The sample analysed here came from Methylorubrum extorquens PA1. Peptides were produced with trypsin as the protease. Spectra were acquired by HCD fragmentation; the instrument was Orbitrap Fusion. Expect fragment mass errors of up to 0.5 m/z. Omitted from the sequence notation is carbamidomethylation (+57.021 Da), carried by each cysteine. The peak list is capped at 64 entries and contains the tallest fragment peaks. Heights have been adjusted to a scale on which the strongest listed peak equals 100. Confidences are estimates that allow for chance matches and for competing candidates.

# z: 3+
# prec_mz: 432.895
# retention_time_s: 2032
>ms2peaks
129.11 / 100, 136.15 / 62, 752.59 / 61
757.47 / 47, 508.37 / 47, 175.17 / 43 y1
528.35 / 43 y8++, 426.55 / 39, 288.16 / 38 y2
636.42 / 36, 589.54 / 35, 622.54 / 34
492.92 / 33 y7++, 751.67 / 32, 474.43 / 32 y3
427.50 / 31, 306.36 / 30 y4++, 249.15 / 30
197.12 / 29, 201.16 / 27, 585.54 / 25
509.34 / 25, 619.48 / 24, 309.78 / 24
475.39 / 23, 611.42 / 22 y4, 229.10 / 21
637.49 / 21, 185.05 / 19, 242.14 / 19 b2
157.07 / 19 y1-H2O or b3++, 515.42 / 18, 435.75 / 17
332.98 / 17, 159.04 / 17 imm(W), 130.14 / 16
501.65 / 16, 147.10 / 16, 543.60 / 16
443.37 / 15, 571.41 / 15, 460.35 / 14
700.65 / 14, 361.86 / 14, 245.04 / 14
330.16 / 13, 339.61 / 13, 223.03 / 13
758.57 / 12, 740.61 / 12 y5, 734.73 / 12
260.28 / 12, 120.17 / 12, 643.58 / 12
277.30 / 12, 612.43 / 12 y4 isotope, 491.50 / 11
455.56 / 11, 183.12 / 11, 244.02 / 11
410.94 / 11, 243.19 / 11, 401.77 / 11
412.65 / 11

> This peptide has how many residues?
10 residues.

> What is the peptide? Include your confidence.
KIADEEHWLR - near certain, 99%

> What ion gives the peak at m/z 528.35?
m/z 528.35 is y8++: the last 8 residues (ADEEHWLR), charge 2+.